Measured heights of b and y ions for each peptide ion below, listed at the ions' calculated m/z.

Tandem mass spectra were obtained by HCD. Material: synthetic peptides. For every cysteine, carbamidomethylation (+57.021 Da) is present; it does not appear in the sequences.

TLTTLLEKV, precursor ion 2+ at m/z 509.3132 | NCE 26
118.09 <2%> [y1]
215.14 <37%> [b2]
246.18 <7%> [y2]
316.19 <7%> [b3]
375.22 <5%> [y3]
402.25 <3%> [y7++]
450.77 <2%> [b8++]
488.31 <10%> [y4]
530.32 <3%> [b5]
601.39 <9%> [y5]
702.44 <16%> [y6]
772.45 <1%> [b7]
803.49 <100%> [y7]
916.57 <3%> [y8]

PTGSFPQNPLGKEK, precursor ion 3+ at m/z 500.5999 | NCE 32
147.11 <6%> [y1]
199.11 <11%> [b2]
256.13 <6%> [b3]
276.16 <7%> [y2]
336.21 <29%> [y6++]
343.16 <13%> [b4]
393.23 <4%> [y7++]
404.25 <4%> [y3]
461.27 <37%> [y4]
490.23 <69%> [b5]
505.79 <33%> [y9++]
574.36 <19%> [y5]
579.32 <8%> [y10++]
587.28 <13%> [b6]
622.84 <3%> [y11++]
651.35 <13%> [y12++]
671.41 <100%> [y6]
701.87 <15%> [y13++]
715.34 <16%> [b7]
785.45 <35%> [y7]
829.38 <8%> [b8]
913.51 <5%> [y8]
1010.56 <23%> [y9]

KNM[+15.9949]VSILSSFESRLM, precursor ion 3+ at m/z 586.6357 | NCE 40
150.06 <57%> [y1]
245.13 <6%> [b4++]
263.14 <18%> [y2]
288.64 <14%> [b5++]
390.18 <8%> [b3]
419.24 <10%> [y3]
489.25 <22%> [b4]
506.28 <82%> [y4]
576.28 <24%> [b5]
635.32 <100%> [y5]
689.37 <59%> [b6]
782.39 <51%> [y6]
802.45 <6%> [b7]
869.42 <37%> [y7]
956.45 <59%> [y8]
1069.53 <8%> [y9]

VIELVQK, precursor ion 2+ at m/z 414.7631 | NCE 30
147.11 <15%> [y1]
213.16 <25%> [b2]
244.17 <5%> [y4++]
275.17 <26%> [y2]
342.20 <11%> [b3]
365.23 <3%> [y6++]
374.24 <22%> [y3]
455.29 <6%> [b4]
487.32 <24%> [y4]
616.37 <100%> [y5]
729.45 <33%> [y6]

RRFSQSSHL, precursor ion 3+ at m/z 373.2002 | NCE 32
132.10 <32%> [y1]
157.11 <5%> [b2++]
269.16 <22%> [y2]
274.16 <9%> [b4++]
338.19 <33%> [b5++]
381.70 <61%> [b6++]
425.22 <100%> [b7++]
493.75 <16%> [b8++]
547.31 <13%> [b4]
675.37 <9%> [b5]
762.40 <18%> [b6]
849.43 <16%> [b7]

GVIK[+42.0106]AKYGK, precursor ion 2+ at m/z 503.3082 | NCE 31
147.11 <9%> [y1]
157.10 <24%> [b2]
204.13 <16%> [y2]
270.18 <11%> [b3]
367.20 <28%> [y3]
368.72 <23%> [y6++]
425.26 <100%> [y7++]
440.29 <8%> [b4]
474.80 <6%> [y8++]
495.29 <19%> [y4]
511.32 <6%> [b5]
566.33 <71%> [y5]
736.44 <89%> [y6]
802.48 <6%> [b7]
849.52 <65%> [y7]
859.50 <5%> [b8]

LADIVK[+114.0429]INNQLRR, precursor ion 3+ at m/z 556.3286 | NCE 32
175.12 <4%> [y1]
185.13 <10%> [b2]
300.16 <14%> [b3]
400.73 <2%> [y6++]
413.24 <1%> [b4]
457.27 <7%> [y7++]
578.34 <19%> [y8++]
627.87 <43%> [y9++]
684.42 <28%> [y10++]
741.93 <100%> [y11++]
777.45 <67%> [y12++]

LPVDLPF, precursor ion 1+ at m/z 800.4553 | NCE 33
211.14 <13%> [b2]
263.14 <31%> [y2]
310.21 <4%> [b3]
376.22 <4%> [y3]
425.24 <100%> [b4]
538.32 <26%> [b5]
635.38 <1%> [b6]
687.37 <2%> [y6]

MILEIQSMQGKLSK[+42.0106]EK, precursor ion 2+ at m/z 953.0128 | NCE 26
245.13 <56%> [b2]
276.16 <23%> [y2]
358.22 <23%> [b3]
446.26 <20%> [y3]
487.26 <83%> [b4]
533.29 <18%> [y4]
646.38 <19%> [y5]
709.89 <23%> [y12++]
774.41 <31%> [y13++]
815.43 <18%> [b7]
830.95 <93%> [y14++]
959.55 <22%> [y8]
1090.59 <24%> [y9]
1177.62 <100%> [y10]
1305.68 <54%> [y11]
1418.77 <28%> [y12]

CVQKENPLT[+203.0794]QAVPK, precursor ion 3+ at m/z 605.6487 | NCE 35
147.11 <13%> [y1]
244.17 <100%> [y2]
260.11 <18%> [b2]
343.23 <3%> [y3]
388.16 <14%> [b3]
428.70 <3%> [b7++]
485.24 <3%> [b8++]
542.33 <3%> [y5]
645.30 <9%> [b5]
759.35 <23%> [b6]
969.48 <4%> [b8]

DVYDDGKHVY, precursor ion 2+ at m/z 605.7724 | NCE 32
182.08 <26%> [y1]
215.10 <71%> [b2]
281.15 <19%> [y2]
359.68 <6%> [y6++]
378.17 <6%> [b3]
417.19 <16%> [y7++]
418.21 <61%> [y3]
465.70 <16%> [b8++]
493.19 <4%> [b4]
498.72 <80%> [y8++]
515.24 <10%> [b9++]
546.30 <4%> [y4]
548.26 <12%> [y9++]
603.32 <28%> [y5]
608.22 <2%> [b5]
718.35 <40%> [y6]
793.34 <2%> [b7]
833.38 <84%> [y7]
930.40 <10%> [b8]
996.44 <100%> [y8]
1029.46 <5%> [b9]